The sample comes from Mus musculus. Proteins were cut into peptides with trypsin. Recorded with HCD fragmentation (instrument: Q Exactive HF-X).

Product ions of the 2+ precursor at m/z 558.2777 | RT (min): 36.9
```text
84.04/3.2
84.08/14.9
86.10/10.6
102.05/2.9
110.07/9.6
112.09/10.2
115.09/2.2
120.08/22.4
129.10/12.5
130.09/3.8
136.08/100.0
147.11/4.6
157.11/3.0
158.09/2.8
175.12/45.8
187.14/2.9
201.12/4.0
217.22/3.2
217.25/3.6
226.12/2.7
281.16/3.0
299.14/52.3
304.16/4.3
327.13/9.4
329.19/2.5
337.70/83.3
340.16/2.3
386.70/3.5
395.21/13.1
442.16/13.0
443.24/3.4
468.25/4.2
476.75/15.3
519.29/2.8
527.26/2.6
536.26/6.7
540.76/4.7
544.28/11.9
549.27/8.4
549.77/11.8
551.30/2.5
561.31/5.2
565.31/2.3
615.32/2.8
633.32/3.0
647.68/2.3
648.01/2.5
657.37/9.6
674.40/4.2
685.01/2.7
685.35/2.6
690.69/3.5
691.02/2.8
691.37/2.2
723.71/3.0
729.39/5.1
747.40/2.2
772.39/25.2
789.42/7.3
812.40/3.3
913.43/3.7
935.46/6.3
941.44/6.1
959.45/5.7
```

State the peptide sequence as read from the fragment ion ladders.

The precursor, m/z 558.2777 with charge state 2+, has neutral mass 1114.541 Da.

y ladder, read from the C-terminal end, beginning with water plus a proton (19.018):
y1 175.12: +156.10 = R
y2 304.16: +129.04 = E
y4 561.31: +257.15 = a gap consistent with E + K, or R + T
y5 674.40: +113.09 = L/I
y6 789.42: +115.02 = D
What remains between the final y ion and the whole peptide (MH+)? 326.13 = perhaps Y + Y

Reading the b ions from the N-terminus, with a proton (1.007) as the start:
b2 327.13: +326.12 = perhaps Y + Y
b3 442.16: +115.03 = D
b? 812.40: +370.24 = an unassigned stretch
b? 941.44: +129.04 = E
Delta mass, final b ion to full peptide (MH+ minus water): 156.10 = R

These singly charged ions give only part of the sequence: <326.12>DL<257.15>ER. Leu and Ile weigh the same, so both are written L.

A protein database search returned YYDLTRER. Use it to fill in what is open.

The gap of 326.12 is YY, calculated 326.127.
The gap of 257.15 is TR, calculated 257.149.
The peptide's calculated mass is 1114.541 Da.

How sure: confident, 99%
Peak identities: 84.04 [imm. E-H2O], 86.10 [imm. L/I], 102.05 [imm. E], 112.09 [imm. R-NH3], 136.08 [imm. Y], 157.11 [y1-H2O], 158.09 [y1-NH3], 175.12 [y1], 281.16 [y4(2+)], 299.14 [a2], 304.16 [y2], 327.13 [b2], 329.19 [y5-NH3(2+)], 337.70 [y5(2+)], 386.70 [y6-NH3(2+)], 395.21 [y6(2+)], 442.16 [b3], 443.24 [y3-NH3], 476.75 [y7(2+)], 544.28 [y4-NH3], 549.27 [prec-H2O(2+)], 549.77 [prec-NH3(2+)], 561.31 [y4], 657.37 [y5-NH3], 674.40 [y5], 772.39 [y6-NH3], 789.42 [y6], 812.40 [b6], 935.46 [y7-NH3], 941.44 [b7]